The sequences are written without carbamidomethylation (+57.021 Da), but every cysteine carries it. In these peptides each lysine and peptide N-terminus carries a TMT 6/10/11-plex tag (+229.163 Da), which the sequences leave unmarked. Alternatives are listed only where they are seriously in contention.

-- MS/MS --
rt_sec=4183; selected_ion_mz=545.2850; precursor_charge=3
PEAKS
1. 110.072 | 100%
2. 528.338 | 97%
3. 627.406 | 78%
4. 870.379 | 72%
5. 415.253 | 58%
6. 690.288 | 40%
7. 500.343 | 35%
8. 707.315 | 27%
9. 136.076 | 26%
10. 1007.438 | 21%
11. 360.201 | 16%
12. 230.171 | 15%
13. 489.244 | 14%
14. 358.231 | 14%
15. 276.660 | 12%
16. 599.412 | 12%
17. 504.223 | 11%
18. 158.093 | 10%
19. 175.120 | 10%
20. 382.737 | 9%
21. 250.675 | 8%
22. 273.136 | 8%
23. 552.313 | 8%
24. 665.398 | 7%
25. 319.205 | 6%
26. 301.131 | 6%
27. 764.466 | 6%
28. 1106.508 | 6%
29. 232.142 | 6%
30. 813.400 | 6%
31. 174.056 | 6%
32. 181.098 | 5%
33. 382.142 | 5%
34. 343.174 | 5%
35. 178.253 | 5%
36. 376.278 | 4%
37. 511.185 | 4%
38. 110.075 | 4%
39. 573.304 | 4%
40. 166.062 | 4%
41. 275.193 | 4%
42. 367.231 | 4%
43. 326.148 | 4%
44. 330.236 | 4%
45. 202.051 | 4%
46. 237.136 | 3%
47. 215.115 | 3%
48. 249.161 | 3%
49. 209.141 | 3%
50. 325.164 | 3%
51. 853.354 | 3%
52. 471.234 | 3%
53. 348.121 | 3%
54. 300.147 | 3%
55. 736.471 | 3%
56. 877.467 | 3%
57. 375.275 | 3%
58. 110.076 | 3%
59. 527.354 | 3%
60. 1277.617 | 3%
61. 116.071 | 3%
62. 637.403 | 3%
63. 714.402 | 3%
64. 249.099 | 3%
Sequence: QGIVHYW(diox)EQGR
Reliability: probable
PTMs: dioxidation on W7; Calculated monoisotopic mass: 1632.8211 Da; Precursor mass error: +7.4 ppm; Bonds covered: 10 of 10; Residues the ladder does not order: none
Explained peaks: 110.072: imm H, 136.076: imm Y, 158.093: y1-NH3, 175.120: y1, 209.141: VH-CO internal, 215.115: y2-NH3, 230.171: cleaved tag, 232.142: y2, 237.136: VH internal, 273.136: HY-CO internal, 301.131: HY internal, 330.236: a1, 343.174: y3-NH3, 348.121: W(diox)E internal, 358.231: b1, 360.201: y3, 382.142: YW(diox) internal, 382.737: b5++, 415.253: b2, 471.234: y4-H2O, 489.244: y4, 500.343: a3, 504.223: y7++, 511.185: YW(diox)E internal, 528.338: b3, 573.304: b7++, 599.412: a4, 627.406: b4, 690.288: y5-NH3, 707.315: y5, 736.471: a5, 764.466: b5, 853.354: y6-NH3, 870.379: y6, 1007.438: y7, 1106.508: y8

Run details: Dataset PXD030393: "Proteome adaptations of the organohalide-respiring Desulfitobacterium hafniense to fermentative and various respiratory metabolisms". This sample is of Desulfitobacterium hafniense DCB-2 origin. Conditions of this sample: strain: DCB-2; material: cells; extract: OFF-Gel peptide fraction; fraction: 09. Peptides were generated by digestion with trypsin. Instrument = Orbitrap Fusion Lumos; fragmentation = HCD.